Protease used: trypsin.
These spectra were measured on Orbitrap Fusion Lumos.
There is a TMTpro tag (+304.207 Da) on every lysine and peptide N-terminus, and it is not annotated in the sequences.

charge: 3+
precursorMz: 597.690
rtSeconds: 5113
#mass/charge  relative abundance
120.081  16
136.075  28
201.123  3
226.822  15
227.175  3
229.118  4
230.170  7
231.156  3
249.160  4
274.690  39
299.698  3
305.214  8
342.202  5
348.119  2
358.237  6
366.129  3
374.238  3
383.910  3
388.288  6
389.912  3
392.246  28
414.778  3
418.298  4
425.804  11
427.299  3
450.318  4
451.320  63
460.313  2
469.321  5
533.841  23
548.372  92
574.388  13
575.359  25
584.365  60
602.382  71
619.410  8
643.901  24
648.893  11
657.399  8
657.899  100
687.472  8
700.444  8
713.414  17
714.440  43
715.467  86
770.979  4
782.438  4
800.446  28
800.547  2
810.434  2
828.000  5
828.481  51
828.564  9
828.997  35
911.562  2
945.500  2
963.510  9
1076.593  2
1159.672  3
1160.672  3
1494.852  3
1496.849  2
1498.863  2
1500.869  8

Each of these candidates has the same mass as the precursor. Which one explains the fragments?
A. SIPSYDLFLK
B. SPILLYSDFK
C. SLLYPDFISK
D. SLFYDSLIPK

Answer B: SPILLYSDFK.

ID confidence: 99%
Peak identities: imm F = 120.081, imm Y = 136.075, int IL = 227.175, y2++ = 299.698, tag ion = 305.214, int YSD-H2O = 348.119, int YSD = 366.129, b1 = 392.246, y1 = 451.320, a3 = 574.388, b3 = 602.382, a4 = 687.472, y3 = 713.414, b4 = 715.467, y4-H2O = 782.438, y4 = 800.446, y5-H2O = 945.500, y5 = 963.510, y6 = 1076.593